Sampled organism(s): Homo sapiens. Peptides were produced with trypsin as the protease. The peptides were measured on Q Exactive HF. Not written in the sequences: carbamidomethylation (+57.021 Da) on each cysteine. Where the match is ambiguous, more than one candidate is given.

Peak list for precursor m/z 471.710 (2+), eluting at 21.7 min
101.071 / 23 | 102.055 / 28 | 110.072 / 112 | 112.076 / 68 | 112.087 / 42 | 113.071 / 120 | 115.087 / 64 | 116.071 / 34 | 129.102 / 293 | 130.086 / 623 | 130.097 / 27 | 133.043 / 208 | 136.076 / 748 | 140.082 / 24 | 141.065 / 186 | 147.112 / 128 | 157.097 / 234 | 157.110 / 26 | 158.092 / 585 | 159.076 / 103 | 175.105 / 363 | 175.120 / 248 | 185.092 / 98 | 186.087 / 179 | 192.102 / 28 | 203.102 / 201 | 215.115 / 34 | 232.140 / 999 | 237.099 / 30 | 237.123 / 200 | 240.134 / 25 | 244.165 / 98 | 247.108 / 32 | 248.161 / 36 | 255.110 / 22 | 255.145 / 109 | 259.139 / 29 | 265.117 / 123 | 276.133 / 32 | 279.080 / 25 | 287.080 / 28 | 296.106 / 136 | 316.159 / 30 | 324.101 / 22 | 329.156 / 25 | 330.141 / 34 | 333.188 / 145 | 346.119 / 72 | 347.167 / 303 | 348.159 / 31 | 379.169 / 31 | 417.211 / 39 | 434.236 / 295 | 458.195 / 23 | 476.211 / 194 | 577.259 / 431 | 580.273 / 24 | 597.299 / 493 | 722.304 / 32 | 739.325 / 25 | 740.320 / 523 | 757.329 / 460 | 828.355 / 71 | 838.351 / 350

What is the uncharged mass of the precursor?
The value is 941.405 Da, the product of (m/z − 1.00728) and 2.

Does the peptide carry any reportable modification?
None.

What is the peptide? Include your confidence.
- NACYTGTR - 0.99

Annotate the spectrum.
* 175.120 = y1
* 333.188 = y3
* 434.236 = y4
* 597.299 = y5
* 757.329 = y6
* 379.169 = y6 2+
* 186.087 = b2
* 346.119 = b3
* 157.110 = y1-H2O
* 259.139 = y2-NH3
* 316.159 = y3-NH3
* 417.211 = y4-NH3
* 580.273 = y5-NH3
* 739.325 = y6-H2O
* 158.092 = a2
* 112.087 = R-NH3 immonium
* 133.043 = C(cam) immonium
* 136.076 = Y immonium

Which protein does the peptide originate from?
Plexin-B2 (PLXNB2, O15031), residues 328 to 335.

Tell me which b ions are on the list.
b2 and b3.

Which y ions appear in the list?
y1, y3, y4, y5 and y6.

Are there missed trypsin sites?
Count: 0.